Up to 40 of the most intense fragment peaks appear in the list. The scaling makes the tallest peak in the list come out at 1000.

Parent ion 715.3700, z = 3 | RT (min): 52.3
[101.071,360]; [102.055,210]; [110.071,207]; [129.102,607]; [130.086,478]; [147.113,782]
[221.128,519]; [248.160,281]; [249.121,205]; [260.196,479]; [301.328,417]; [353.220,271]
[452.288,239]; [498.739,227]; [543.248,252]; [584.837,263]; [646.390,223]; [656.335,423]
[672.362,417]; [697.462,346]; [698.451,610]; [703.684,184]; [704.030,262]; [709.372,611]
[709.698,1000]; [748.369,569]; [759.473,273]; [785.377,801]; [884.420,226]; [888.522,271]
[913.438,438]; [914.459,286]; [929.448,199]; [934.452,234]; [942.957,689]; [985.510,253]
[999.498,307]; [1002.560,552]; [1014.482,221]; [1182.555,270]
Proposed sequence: ERQELEQTQNELTRELK (99%)
Elemental formula: C88H150N28O34
Matched intensity: 61%
From protein: Kinesin-like protein KIF3B (Kif3b, Q61771)
Location: 565-581
Species: Mus musculus
Precursor neutral mass: 2143.088 Da
Explained peaks: y1 = 147.113, y2 = 260.196, y5 = 646.390, y6 = 759.473, y7 = 888.522, y8 = 1002.560, b4 = 543.248, b5 = 656.335, b6 = 785.377, b7 = 913.438, b8 = 1014.482, b15++ = 942.957, b16++ = 999.498, y1-H2O = 129.102, y1-NH3 = 130.086, b8-H2O++ = 498.739, b15-NH3++ = 934.452, a1 = 102.055, precursor-H2O+++ = 709.372, precursor-NH3+++ = 709.698, imm Q = 101.071

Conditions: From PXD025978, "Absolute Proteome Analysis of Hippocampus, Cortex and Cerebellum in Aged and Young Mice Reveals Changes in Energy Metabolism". The sample comes from Mus musculus. Sample conditions: strain: C57BL/10J; extract: SDS lysate, MED FASP LysC and trypsin digest. Cleaved with trypsin. MS instrument: Q Exactive HF | fragmentation: HCD.